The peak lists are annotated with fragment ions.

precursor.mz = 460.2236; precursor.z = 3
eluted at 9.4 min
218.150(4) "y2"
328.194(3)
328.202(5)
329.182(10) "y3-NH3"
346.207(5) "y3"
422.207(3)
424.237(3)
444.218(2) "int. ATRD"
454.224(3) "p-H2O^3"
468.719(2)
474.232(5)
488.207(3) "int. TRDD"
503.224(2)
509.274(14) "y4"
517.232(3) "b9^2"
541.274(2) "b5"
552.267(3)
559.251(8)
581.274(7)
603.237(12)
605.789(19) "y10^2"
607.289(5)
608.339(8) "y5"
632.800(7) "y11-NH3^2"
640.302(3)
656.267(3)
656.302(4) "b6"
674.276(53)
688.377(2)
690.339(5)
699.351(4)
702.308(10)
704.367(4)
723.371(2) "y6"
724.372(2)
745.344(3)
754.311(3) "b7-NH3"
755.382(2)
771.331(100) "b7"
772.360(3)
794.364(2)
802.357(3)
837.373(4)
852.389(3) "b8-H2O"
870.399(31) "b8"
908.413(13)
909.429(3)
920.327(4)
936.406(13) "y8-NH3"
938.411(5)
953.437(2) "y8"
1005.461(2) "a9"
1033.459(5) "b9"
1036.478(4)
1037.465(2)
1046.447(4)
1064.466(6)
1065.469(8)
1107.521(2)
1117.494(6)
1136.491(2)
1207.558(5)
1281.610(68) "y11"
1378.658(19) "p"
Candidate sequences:
  PATRDDDVYQAK [99%]
Mods: none
Elemental formula: C58H91N17O22
Precursor error: -2.5 ppm
Measured neutral mass: 1377.649 Da

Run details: organism=Adineta vaga. Conditions of this sample: material: whole animal soluble protein extract. Cleavage enzyme: trypsin. Source instrument: timsTOF Pro.